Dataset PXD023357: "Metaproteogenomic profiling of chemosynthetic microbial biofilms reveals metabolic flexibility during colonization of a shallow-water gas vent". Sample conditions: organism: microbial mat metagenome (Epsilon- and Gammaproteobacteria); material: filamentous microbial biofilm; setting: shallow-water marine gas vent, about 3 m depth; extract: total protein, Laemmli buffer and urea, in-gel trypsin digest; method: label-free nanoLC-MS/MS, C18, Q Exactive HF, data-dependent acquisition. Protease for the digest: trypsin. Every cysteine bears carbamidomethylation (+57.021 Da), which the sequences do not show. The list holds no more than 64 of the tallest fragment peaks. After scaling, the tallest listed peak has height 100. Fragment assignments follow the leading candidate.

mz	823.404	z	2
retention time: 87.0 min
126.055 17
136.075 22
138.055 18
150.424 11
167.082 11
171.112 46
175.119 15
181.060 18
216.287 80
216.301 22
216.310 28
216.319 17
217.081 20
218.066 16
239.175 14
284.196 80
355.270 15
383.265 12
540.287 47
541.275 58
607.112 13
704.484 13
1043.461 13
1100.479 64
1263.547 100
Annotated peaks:
- 1263.547: y11
- 284.196: b3
- 1100.479: y10
- 541.275: y5
- 171.112: b2
- 136.075: Y immonium
- 175.119: y1
- 355.270: a4
- 1043.461: y9
- 383.265: b4
Proposed peptide: VALVYGQMNEPPGN(+0.98)R
Est. probability: 50%
Other candidates: VALVYGQMN(+0.98)EPPGNR (prob. 25%); VALVYGQ(+0.98)MNEPPGNR (prob. 15%)